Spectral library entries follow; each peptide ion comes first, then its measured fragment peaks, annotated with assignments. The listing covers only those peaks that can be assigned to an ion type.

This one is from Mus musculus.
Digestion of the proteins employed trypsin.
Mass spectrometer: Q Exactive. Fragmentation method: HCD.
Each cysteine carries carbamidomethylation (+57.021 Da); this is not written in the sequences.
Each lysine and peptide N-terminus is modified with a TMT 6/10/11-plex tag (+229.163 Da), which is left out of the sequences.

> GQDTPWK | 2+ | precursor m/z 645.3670
101.071 56 immonium Q
159.091 71 immonium W
230.170 999 tag ion
259.196 49 a(1)
287.191 137 b(1)
376.275 472 y(1)
387.254 56 a(2)
415.249 99 b(2)
530.276 854 b(3)
562.354 88 y(2)
603.329 59 a(4)
631.324 242 b(4)
636.358 48 precursor-H2O++
659.406 475 y(3)
760.454 298 y(4)
875.479 37 y(5)
886.461 53 a(6)
914.453 62 b(6)
Chance of being right: 0.99

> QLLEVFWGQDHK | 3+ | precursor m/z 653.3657
101.071 108 immonium Q
102.055 132 immonium E
110.071 686 immonium H
120.081 818 immonium F
159.091 748 immonium W
230.170 999 tag ion
257.171 136 y(2)++
314.684 52 y(3)++
358.228 161 b(1)
370.200 53 y(4)-NH3++
376.275 518 y(1)
407.224 73 y(5)++
471.312 199 b(2)
513.334 351 y(2)
584.396 200 b(3)
628.359 86 y(3)
685.445 55 a(4)
713.438 609 b(4)
784.514 42 a(5)
812.507 329 b(5)
813.439 140 y(5)
959.576 110 b(6)
999.520 63 y(6)
Chance of being right: 0.99

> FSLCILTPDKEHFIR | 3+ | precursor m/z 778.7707
110.071 271 immonium H
112.087 41 immonium R-NH3
120.081 189 immonium F
133.043 322 immonium C(cam)
158.092 54 y(1)-NH3
175.118 573 y(1)
230.169 999 tag ion
246.126 88 int(LC-CO)
274.121 81 int(LC)
285.134 58 int(HF)
288.202 93 y(2)
349.242 160 a(1)
361.153 77 int(SLC)
377.237 240 b(1)
435.270 71 y(3)
464.269 266 b(2)
529.818 349 y(6)++
549.358 73 a(3)
572.328 239 y(4)
577.353 273 b(3)
635.857 125 y(8)++
686.380 46 y(9)++
699.384 53 int(PDKE)
709.388 103 a(4)
737.383 477 b(4)
773.101 51 precursor-NH3+++
822.472 79 a(5)
836.444 46 int(PDKEH)
850.467 283 b(5)
881.992 48 b(11)++
882.493 74 b(11)++ 13C
963.550 133 b(6)
1058.629 104 y(6)
1064.597 82 b(7)
1270.707 212 y(8)
1276.680 41 b(9)
1371.755 72 y(9)
1484.839 60 y(10)
1485.842 64 y(10) 13C
Chance of being right: 0.99

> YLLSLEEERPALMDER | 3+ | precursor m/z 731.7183
102.055 97 immonium E
112.087 69 immonium R-NH3
136.075 181 immonium Y
158.092 52 y(1)-NH3
169.097 58 int(PA)
175.119 406 y(1)
230.170 766 tag ion
243.133 39 int(LE)
286.150 62 y(2)-H2O
287.134 64 y(2)-NH3
304.161 999 y(2)
365.238 64 a(1)
393.233 154 b(1)
506.317 135 b(2)
558.776 76 y(9)++
619.401 117 b(3)
681.874 44 b(9)++
688.423 56 b(4)-H2O
706.433 139 b(4)
813.390 55 y(7)-H2O
819.517 46 b(5)
831.400 170 y(7)
945.495 250 b(14)++
948.558 68 b(6)
1077.603 45 b(7)
Chance of being right: 0.99

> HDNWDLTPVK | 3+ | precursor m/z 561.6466
110.071 155 immonium H
159.091 482 immonium W
169.133 259 int(PV-CO)
184.118 31 b(1)++
197.128 71 int(PV)
215.139 41 int(LT)
230.169 825 tag ion
241.631 55 b(2)++
286.701 224 y(3)++
298.652 241 b(3)++
302.113 36 int(WD)
339.233 55 a(1)
367.228 197 b(1)
376.275 999 y(1)
383.177 55 b(4)-NH3++
391.692 77 b(4)++
440.692 169 b(5)-NH3++
449.205 393 b(5)++
475.343 400 y(2)
482.255 281 b(2)
568.303 36 a(3)
572.395 889 y(3)
596.297 347 b(3)
673.443 92 y(4)
754.381 62 a(4)
782.376 53 b(4)
897.402 384 b(5)
Chance of being right: 0.99